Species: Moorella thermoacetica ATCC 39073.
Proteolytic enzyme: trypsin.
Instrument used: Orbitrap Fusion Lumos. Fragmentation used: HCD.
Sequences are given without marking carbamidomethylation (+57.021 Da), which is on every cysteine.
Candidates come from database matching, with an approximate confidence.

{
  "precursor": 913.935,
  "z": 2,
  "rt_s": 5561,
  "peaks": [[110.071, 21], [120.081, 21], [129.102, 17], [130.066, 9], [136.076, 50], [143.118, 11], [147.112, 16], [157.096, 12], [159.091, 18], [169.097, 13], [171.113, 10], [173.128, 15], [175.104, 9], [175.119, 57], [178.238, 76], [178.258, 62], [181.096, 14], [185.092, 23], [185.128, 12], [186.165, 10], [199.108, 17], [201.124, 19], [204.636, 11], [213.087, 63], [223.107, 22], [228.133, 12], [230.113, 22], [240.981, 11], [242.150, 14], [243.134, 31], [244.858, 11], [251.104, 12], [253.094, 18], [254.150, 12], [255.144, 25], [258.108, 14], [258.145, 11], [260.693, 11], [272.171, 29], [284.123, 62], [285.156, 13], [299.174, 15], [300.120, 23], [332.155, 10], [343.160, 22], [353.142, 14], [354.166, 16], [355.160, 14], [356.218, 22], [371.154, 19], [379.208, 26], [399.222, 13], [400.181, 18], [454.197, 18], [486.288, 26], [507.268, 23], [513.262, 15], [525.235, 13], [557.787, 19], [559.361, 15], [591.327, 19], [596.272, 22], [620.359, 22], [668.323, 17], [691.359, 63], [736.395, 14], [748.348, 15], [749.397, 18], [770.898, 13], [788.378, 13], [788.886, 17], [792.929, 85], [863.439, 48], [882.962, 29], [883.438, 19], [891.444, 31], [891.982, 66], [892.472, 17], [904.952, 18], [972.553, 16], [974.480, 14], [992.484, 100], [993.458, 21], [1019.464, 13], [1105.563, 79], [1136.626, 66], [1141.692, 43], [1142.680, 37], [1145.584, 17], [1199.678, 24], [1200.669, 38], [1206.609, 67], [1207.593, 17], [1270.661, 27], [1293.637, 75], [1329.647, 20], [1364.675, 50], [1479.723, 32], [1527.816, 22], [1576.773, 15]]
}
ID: YSPDASTLENELQGFR
Reliability: confident
Backbone bonds with an ion: 13 of 15 | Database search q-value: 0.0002 | Residues the ladder does not order: Y1-S2, G14-F15
Fragment assignments: 120.081 -> F immonium, 136.076 -> Y immonium, 175.119 -> y1, 223.107 -> a2, 251.104 -> b2, 284.123 -> int PDA, 299.174 -> int LQG, 300.120 -> int SPD, 371.154 -> int SPDA, 379.208 -> y3, 507.268 -> y4, 620.359 -> y5, 749.397 -> y6, 788.886 -> y14^2, 863.439 -> y7, 974.480 -> y8-H2O, 992.484 -> y8, 1105.563 -> y9, 1206.609 -> y10, 1293.637 -> y11, 1364.675 -> y12, 1479.723 -> y13, 1576.773 -> y14